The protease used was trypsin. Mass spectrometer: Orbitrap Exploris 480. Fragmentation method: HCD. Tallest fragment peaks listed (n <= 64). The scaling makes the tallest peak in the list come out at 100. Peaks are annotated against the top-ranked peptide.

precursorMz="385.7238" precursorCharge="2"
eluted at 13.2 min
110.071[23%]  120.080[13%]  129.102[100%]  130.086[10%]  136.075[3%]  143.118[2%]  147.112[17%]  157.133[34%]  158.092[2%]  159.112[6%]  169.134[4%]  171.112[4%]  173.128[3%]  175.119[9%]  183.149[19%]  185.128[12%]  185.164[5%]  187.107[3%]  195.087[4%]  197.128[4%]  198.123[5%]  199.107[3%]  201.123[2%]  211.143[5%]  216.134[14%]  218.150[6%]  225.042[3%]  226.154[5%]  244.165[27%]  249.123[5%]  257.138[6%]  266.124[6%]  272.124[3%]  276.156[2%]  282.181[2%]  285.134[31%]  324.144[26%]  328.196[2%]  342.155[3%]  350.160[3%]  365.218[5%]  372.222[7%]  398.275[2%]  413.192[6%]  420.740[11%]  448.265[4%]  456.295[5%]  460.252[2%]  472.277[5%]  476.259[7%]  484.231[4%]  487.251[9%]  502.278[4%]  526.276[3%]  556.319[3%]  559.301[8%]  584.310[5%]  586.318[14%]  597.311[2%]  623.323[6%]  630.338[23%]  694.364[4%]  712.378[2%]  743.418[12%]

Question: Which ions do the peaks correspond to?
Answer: y1 +K at 147.112, y2 +P at 244.165, y4 +GA at 372.222, y5 +D at 487.251, y6 +V at 586.318, b2 +AI at 185.128, y1-H2O at 129.102, y1-NH3 at 130.086, y2-H2O at 226.154, a2 at 157.133, int. VDG at 272.124

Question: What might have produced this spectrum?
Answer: AIVDGAPK [0.98]
Likely interfering peptide: VSKPLAGHFAK (3+, m/z 385.56): b2 at 187.107, y2 at 218.150, y3 at 365.218, y4 at 502.278, y5 at 559.301, y6 at 630.338, y7 at 743.418